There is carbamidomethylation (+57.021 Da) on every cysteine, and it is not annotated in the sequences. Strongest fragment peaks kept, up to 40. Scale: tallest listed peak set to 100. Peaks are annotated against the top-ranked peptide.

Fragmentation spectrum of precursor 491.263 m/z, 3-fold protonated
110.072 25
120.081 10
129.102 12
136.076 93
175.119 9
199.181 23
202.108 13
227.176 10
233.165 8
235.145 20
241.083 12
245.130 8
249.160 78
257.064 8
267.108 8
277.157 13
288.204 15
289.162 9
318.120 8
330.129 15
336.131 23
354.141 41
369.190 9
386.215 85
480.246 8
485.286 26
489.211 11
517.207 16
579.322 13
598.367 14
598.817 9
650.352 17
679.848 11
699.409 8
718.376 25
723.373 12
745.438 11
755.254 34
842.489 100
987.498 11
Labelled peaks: 175.119 [y(1)], 289.162 [y(3)], 386.215 [y(4)], 485.286 [y(5)], 598.367 [y(6)], 745.438 [y(7)], 842.489 [y(8)], 679.848 [y(12) 2+], 277.157 [b(2)], 987.498 [b(8)], 369.190 [y(4)-NH3], 249.160 [a(2)], 245.130 [int PF], 267.108 [int EH], 336.131 [int SEH-H2O], 354.141 [int SEH], 517.207 [int YSEH], 110.072 [Imm-H], 120.081 [Imm-F], 136.076 [Imm-Y]
Assignment: IYSEHPFIVPGGR (confident, 99%)
Mods: none
Molecular formula: C69H102N18O18
Matched intensity: 68%
Backbone bonds with an ion: 9 of 12
Protein: Trehalase (TREH, O43280)
Location: 156-168
Species: Homo sapiens
Order not fixed by the main ion series: S3-H5

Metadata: The sample originates from Homo sapiens. Tandem mass spectra were obtained by HCD.